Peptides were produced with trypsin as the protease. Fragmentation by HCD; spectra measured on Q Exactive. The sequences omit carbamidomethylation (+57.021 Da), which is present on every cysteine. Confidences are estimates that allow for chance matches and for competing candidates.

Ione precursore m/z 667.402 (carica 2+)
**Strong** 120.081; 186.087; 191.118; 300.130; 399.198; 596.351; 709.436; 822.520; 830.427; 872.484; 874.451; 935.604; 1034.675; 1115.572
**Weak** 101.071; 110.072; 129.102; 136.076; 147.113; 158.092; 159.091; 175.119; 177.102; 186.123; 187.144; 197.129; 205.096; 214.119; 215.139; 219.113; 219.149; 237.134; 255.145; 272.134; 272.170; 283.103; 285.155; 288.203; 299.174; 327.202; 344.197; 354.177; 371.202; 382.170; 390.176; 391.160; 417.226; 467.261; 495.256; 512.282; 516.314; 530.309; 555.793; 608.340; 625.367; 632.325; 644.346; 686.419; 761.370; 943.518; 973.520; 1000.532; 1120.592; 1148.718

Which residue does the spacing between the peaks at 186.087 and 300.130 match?
Taking the difference yields 114.043, in agreement with asparagine (N), residue mass 114.043.

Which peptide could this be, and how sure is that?
NANVIIIPAGVPR - 99%

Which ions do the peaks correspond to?
158.09 a2
175.12 y1
186.09 b2
186.12 int NV-CO
197.13 int VP
214.12 int NV
255.15 y2-NH3
272.13 a3
272.17 y2
283.10 b3-NH3
285.16 int ANV
300.13 b3
327.20 int NVI
371.20 a4
382.17 b4-NH3
399.20 b4
495.26 b5-NH3
512.28 b5
596.35 y6
608.34 b6-NH3
625.37 b6
709.44 y7
822.52 y8
935.60 y9
1034.68 y10
1148.72 y11